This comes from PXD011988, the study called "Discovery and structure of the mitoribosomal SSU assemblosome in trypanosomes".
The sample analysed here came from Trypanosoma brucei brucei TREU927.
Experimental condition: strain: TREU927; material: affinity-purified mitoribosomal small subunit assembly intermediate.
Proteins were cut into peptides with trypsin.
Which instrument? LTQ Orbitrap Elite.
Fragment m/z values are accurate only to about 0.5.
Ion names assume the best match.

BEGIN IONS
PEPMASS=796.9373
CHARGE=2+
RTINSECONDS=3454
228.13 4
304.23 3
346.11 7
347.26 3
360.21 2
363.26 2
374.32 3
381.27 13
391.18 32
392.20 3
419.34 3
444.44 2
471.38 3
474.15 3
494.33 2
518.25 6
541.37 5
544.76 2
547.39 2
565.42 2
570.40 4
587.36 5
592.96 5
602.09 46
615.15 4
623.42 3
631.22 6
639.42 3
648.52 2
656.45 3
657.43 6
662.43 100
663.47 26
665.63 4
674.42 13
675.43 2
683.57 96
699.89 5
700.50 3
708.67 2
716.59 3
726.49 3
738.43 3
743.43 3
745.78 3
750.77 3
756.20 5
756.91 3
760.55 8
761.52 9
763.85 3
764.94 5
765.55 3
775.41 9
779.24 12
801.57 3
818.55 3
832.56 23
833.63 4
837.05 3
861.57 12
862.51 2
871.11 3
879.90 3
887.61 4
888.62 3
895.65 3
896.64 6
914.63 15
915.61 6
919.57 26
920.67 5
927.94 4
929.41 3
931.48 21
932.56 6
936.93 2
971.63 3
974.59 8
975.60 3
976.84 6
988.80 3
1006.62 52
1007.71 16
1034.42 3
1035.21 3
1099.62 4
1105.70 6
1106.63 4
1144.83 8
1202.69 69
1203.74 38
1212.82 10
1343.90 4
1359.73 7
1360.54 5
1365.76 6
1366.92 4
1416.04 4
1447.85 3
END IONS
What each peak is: 381.27 [y3+ +FSK], 494.33 [y4+ +L], 565.42 [y5+ +A], 662.43 [y6+ +P], 775.41 [y7+ +I], 832.56 [y8+ +G], 919.57 [y9+ +S], 1006.62 [y10+ +S], 1105.70 [y11+ +V], 1202.69 [y12+ +P], 602.09 [y12++], 1365.76 [y13+ +Y], 683.57 [y13++], 228.13 [b2+ +LN], 391.18 [b3+ +Y], 587.36 [b5+ +PV], 674.42 [b6+ +S], 761.52 [b7+ +S], 818.55 [b8+ +G], 931.48 [b9+ +I], 1099.62 [b11+ +PA], 1212.82 [b12+ +L], 1359.73 [b13+ +F], 547.39 [y5-H2O+], 570.40 [b5-NH3+], 656.45 [b6-H2O+], 657.43 [b6-NH3+], 743.43 [b7-H2O+], 914.63 [b9-NH3+], 392.20 [b3+ isotope], 663.47 [y6+ isotope], 675.43 [b6+ isotope], 833.63 [y8+ isotope], 915.61 [b9-NH3+ isotope], 920.67 [y9+ isotope], 932.56 [b9+ isotope], 1007.71 [y10+ isotope], 1106.63 [y11+ isotope], 1203.74 [y12+ isotope], 1360.54 [b13+ isotope], 1366.92 [y13+ isotope]
Possible peptides:
1) LNYPVSSGIPALFSK 0.99
Elemental formula: C75H117N17O21
Calculated mass: 1591.8610 Da
Bonds covered: 12 of 14
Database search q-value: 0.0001
Protein match: Superoxide dismutase, putative (Tb06.4F7.290, Q586A1)
Protein positions: 60-74
Species: Trypanosoma brucei
Order not shown by the fragments: L1-N2, S14-K15